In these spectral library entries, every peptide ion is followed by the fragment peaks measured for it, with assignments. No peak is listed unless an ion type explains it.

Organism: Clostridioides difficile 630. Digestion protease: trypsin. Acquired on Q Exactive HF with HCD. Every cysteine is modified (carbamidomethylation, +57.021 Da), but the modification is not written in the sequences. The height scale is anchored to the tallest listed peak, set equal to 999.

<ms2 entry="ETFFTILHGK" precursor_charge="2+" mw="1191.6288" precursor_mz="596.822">
<mz>102.055 110.072 120.081 129.102 147.113 195.089 203.102 204.134 213.086 221.129 231.095 249.124 251.150 267.150 295.144 323.183 341.194 360.155 396.192 408.242 454.278 465.281 567.362 608.272 668.409 797.469 815.478 962.546</mz>
<intensity>32 132 999 67 44 37 101 130 184 98 72 55 81 119 33 52 347 91 38 34 190 46 134 32 372 48 241 131</intensity>
<label>"a1" "immonium H" "immonium F" "y1-18" "y1" "internal HG" "a2" "y2" "b2-18" "internal TF-28" "b2" "internal TF" "internal LH" "internal FF-28" "internal FF" "y3-18" "y3" "b3-18" "internal TFF" "y7(2+)" "y4" "internal TILH" "y5" "b5-18" "y6" "y7-18" "y7" "y8"</label>
</ms2>
ID confidence: very strong, 99%